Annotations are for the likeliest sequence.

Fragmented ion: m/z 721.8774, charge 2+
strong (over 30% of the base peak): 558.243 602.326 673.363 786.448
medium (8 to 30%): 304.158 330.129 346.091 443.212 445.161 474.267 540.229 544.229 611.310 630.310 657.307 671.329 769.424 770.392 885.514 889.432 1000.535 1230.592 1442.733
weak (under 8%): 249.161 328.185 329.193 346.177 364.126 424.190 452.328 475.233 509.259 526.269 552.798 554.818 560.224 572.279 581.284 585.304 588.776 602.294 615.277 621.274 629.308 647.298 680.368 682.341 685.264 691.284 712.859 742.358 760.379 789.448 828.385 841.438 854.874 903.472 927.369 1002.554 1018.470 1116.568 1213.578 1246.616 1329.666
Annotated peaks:
304.16 → y2 +ER
474.27 → y4 +AV
602.33 → y5 +Q
673.36 → y6 +A
786.45 → y7 +L
885.51 → y8 +V
1000.54 → y9 +D
1230.59 → y11 +DD
1329.67 → y12 +V
328.19 → b3 +LVD
443.21 → b4 +D
558.24 → b5 +D
657.31 → b6 +V
770.39 → b7 +L
841.44 → b8 +A
585.30 → y5-NH3
769.42 → y7-NH3
1213.58 → y11-NH3
540.23 → b5-H2O
330.13 → internal VDD
Likeliest peptide: LVDDDVLAQAVER [0.99]
Monoisotopic mass: 1441.7413 Da
Precursor error: -0.7 ppm
Matched intensity: 60%
Bonds covered: 10 of 12
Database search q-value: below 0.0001
Protein match: tetrahydrofolate synthase (folC, Q57AF4)
Taxon: Brucella abortus
Neutral mass: 1441.740 Da

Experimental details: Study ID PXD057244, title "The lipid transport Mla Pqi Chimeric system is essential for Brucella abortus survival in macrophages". Taxon: Brucella abortus. Conditions of this sample: material: cell lysate; extract: Strep-tag affinity pull-down of MpcA (MagStrep XT beads). The proteins had been digested by trypsin. Measured on timsTOF Pro.